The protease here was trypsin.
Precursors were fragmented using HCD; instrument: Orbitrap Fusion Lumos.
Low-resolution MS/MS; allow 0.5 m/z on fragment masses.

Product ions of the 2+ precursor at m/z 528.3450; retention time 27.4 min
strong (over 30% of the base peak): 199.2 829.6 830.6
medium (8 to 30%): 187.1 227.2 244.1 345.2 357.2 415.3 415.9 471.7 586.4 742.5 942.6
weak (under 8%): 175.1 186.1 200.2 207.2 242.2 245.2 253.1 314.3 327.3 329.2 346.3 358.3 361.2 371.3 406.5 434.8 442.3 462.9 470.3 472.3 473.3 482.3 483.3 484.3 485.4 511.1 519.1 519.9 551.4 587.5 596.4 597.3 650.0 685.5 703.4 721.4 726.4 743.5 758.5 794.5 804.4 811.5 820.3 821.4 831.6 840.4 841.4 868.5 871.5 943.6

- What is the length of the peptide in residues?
  It contains 10 residues.

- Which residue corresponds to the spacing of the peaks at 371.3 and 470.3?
  The peaks are 99.0 apart, matching valine (V) with residue mass 99.1.

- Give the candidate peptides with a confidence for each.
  {"IISGVLKPTK": 0.99}

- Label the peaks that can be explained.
  - 345.2: y3
- 473.3: y4
- 586.4: y5
- 685.5: y6
- 742.5: y7
- 829.6: y8
- 415.3: y8(2+)
- 942.6: y9
- 471.7: y9(2+)
- 227.2: b2
- 314.3: b3
- 371.3: b4
- 470.3: b5
- 327.3: y3-H2O
- 811.5: y8-H2O
- 199.2: a2
- 587.5: y5 iso1
- 743.5: y7 iso1
- 830.6: y8 iso1
- 943.6: y9 iso1

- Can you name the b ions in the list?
  b2, b3, b4 and b5.

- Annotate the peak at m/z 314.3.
  The peak at m/z 314.3 is assigned to b3, which represents the first 3 residues (IIS), charge 1+.

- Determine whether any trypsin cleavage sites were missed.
  Missed cleavages: none.

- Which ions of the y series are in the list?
  y3, y4, y5, y6, y7, y8 and y9.